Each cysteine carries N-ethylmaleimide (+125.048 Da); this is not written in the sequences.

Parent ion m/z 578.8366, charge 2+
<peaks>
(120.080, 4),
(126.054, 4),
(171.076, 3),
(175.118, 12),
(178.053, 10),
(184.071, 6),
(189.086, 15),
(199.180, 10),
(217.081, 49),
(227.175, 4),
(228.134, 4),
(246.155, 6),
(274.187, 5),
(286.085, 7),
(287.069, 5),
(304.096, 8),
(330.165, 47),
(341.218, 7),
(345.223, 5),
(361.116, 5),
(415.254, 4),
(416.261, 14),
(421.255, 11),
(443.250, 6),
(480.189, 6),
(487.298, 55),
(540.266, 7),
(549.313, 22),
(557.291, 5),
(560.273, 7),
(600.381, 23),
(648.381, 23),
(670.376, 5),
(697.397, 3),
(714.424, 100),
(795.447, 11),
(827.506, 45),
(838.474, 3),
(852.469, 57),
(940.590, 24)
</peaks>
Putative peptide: SELINIAAVAR, probability 99%
PTMs: none | Share of listed intensity explained: 69% | Backbone bonds with an ion: 9 of 10 | Precursor neutral mass: 1155.659 Da | Residues whose order the peaks leave open: S1-E2
Peak identities:
175.118  y1
189.086  a2
199.180  internal LI-CO
217.081  b2
227.175  internal LI
228.134  internal IN
246.155  y2
330.165  b3
341.218  internal LIN
345.223  y3
415.254  a4
416.261  y4
443.250  b4
487.298  y5
540.266  b5-NH3
557.291  b5
600.381  y6
670.376  b6
697.397  y7-NH3
714.424  y7
827.506  y8
940.590  y9

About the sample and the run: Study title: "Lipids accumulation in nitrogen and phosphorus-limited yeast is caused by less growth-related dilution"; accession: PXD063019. Species listed for the study: Yarrowia lipolytica and Rhodotorula toruloides. Sample details: strain: IFO0880; material: cells; method: label-free data-dependent acquisition, Orbitrap Fusion Lumos. Digestion of the proteins employed trypsin. The method of fragmentation was HCD.